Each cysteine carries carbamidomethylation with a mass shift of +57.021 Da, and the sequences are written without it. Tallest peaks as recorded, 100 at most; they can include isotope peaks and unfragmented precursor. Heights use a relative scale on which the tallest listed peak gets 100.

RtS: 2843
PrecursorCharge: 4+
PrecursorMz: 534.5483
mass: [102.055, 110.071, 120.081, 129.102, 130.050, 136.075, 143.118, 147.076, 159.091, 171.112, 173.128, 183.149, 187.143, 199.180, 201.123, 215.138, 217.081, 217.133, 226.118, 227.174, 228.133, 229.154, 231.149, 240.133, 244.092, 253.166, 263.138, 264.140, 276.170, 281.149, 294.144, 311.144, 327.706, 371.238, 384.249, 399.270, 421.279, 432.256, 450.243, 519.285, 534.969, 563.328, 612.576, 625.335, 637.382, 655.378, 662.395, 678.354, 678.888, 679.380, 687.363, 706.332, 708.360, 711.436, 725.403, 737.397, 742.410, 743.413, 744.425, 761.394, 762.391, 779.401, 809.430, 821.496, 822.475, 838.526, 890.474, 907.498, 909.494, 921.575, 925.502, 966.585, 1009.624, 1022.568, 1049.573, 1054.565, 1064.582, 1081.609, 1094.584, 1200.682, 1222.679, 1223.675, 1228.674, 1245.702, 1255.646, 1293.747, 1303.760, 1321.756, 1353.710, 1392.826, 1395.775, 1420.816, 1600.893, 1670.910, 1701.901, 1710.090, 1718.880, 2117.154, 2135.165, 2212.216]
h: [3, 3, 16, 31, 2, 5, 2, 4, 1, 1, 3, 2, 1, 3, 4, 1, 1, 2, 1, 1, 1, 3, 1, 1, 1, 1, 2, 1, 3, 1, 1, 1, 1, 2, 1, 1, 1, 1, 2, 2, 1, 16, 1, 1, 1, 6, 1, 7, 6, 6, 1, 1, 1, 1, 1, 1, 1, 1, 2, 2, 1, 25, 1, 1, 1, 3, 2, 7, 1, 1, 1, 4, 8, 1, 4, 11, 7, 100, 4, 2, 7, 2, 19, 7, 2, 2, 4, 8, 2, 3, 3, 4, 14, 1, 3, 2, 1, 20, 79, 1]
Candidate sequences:
- RLVREIAQDFKTDLRFQ (confidence 0.99)
PTMs: none
Matched intensity: 62%
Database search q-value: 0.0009
Observed mass: 2134.164 Da
Ion assignments: 102.055: imm(E) | 120.081: imm(F) | 130.050: y1-NH3 | 147.076: y1 | 217.081: int TD | 244.092: int QD | 253.166: b2-NH3 | 276.170: int FK | 294.144: y2 | 327.706: b5^2+ | 384.249: b6^2+ | 450.243: y3 | 563.328: y4 | 637.382: b5-NH3 | 678.354: y5 | 678.888: b11^2+ | 761.394: y6-H2O | 762.391: y6-H2O isotope | 779.401: y6 | 821.496: b7-NH3 | 838.526: b7 | 890.474: y7-NH3 | 907.498: y7 | 966.585: b8 | 1054.565: y8 | 1064.582: b9-NH3 | 1081.609: b9 | 1200.682: a10 | 1228.674: b10 | 2135.165: parent

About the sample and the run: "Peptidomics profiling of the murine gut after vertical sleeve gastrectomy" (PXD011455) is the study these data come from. Species sampled: Mus musculus. The sample: extract: 80% acetonitrile supernatant, HLB solid phase extraction, reduced and alkylated peptides. Take into account that no protease digestion was applied to these peptides. Instrument for these spectra: Q Exactive.